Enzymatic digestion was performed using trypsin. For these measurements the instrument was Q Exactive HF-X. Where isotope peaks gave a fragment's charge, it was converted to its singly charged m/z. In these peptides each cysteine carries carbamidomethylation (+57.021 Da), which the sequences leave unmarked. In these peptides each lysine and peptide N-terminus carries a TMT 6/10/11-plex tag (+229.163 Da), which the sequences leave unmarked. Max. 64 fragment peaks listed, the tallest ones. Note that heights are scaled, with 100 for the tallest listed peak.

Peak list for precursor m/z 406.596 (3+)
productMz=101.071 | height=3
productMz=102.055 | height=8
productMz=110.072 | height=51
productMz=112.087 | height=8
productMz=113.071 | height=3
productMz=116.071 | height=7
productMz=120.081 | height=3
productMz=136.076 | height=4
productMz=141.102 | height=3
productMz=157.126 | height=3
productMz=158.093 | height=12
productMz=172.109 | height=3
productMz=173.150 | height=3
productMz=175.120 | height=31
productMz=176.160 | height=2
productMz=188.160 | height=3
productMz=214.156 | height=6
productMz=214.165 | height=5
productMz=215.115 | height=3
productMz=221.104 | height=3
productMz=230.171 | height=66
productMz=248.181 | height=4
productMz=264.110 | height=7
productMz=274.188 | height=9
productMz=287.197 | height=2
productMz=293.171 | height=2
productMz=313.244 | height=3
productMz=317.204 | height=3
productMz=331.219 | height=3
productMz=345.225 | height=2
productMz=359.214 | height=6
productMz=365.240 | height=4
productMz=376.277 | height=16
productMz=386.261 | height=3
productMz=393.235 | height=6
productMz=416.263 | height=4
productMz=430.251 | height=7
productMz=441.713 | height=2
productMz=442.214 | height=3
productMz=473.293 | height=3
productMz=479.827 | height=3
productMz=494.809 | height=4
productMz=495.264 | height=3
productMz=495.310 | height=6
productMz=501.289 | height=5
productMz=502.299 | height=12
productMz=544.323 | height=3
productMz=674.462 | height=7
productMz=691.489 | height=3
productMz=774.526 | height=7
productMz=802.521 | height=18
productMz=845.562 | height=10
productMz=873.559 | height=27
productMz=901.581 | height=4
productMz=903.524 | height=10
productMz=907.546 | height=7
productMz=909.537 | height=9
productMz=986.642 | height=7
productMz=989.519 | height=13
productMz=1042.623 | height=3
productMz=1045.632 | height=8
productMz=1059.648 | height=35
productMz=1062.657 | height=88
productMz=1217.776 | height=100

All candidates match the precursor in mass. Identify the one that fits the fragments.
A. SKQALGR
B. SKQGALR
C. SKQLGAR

Candidate A: SKQALGR. Per candidate, the matched b and y ions number 10 for A, 7 for B and 7 for C.

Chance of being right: 99%
Matched peaks:
175.120 y1
345.225 y3
416.263 y4
544.323 y5
901.581 y6
317.204 b1
674.462 b2
802.521 b3
873.559 b4
986.642 b5
158.093 y1-NH3
215.115 y2-NH3
774.526 a3
845.562 a4
1217.776 precursor
101.071 Q immonium
112.087 R-NH3 immonium
230.171 tag ion